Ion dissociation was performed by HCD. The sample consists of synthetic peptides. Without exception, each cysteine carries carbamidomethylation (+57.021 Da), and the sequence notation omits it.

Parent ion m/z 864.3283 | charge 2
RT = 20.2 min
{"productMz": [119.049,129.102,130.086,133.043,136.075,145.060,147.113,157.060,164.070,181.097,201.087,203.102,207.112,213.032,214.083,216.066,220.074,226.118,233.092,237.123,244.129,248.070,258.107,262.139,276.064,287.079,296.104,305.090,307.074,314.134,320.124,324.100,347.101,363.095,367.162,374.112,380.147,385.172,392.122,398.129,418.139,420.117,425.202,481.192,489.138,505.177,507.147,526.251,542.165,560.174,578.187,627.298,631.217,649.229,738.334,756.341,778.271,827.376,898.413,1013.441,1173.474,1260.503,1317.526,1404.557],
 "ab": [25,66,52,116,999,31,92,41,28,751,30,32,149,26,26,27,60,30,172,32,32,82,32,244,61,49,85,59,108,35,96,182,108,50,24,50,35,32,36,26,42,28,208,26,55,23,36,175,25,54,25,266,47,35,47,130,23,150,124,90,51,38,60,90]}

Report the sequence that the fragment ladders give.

Precursor m/z = 864.3283, charge = 2+, neutral mass = 1726.642 Da.

y series, reading in from the C-terminus, initial value water plus a proton (19.018):
y1 147.113: +128.095 = K
y2 262.139: +115.026 = D
y3 425.202: +163.063 = Y
y4 526.251: +101.049 = T
y5 627.298: +101.047 = T
y6 756.341: +129.043 = E
y7 827.376: +71.035 = A
y8 898.413: +71.037 = A
y9 1013.441: +115.028 = D
y10 1173.474: +160.033 = C(+57.02)
y11 1260.503: +87.029 = S
y12 1317.526: +57.023 = G
y13 1404.557: +87.031 = S
Difference between MH+ and the last y ion: 323.09 = perhaps C(+57.02) + Y (order unknown)

The steps fix [323.09]SGSCDAAETTYDK, where a mass stands for residues that they leave open.

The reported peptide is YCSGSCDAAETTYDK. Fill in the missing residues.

323.09: YC(cam), 323.094 by calculation
Whole peptide: calculated 1726.645 Da, measured 1726.642.

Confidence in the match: 99%
Fragment matches: imm. Y 136.075; y5 627.298; y2 262.139; y3 425.202; b2 324.100; y4 526.251; y7 827.376; y6 756.341; y8 898.413; imm. C(cam) 133.043; CDA internal 347.101; y1 147.113; y9 1013.441; y13 1404.557; a2 296.104; CS internal 248.070; y1-H2O 129.102; CD internal 276.064; y12 1317.526; CS-CO internal 220.074; CSG internal 305.090; y1-NH3 130.086; y10 1173.474; SCD internal 363.095; CSG-H2O internal 287.079; y6-H2O 738.334; CDAA internal 418.139; y11 1260.503; CSGS internal 392.122; TYD internal 380.147; y2-H2O 244.129; TT internal 203.102; DAA internal 258.107; SG internal 145.060; AE internal 201.087; GSCD internal 420.117; TTYD internal 481.192